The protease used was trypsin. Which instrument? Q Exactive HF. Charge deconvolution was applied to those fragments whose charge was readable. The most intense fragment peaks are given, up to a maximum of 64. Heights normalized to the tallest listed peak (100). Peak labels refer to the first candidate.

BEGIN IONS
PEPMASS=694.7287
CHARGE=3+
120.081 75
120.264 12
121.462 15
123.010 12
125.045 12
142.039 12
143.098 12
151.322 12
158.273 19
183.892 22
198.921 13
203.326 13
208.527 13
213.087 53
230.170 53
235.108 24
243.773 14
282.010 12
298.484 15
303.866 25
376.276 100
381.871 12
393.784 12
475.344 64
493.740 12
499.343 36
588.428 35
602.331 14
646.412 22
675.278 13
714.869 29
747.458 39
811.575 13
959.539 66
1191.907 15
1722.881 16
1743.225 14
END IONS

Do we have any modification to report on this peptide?
Yes. Present: a TMT 6/10/11-plex tag on the N-terminus and a TMT 6/10/11-plex tag on K15.

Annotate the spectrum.
376.276 = y1; 120.081 = Imm-F; 959.539 = b7; 475.344 = y2; 230.170 = tag ion; 213.087 = internal PD; 747.458 = b5; 499.343 = b3; 588.428 = y3; 646.412 = b4

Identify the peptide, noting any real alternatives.
[TMT6plex]-VGLFTPDMAFDAIVK[TMT6plex]
How sure: confident

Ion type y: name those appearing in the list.
y1, y2 and y3.

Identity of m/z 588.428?
What appears at m/z 588.428 is y3, namely the last 3 residues (IVK), charge 1+.

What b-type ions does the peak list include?
b3, b4, b5 and b7.

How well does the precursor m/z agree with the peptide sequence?
Calculated m/z: 694.7285; error: +0.3 ppm.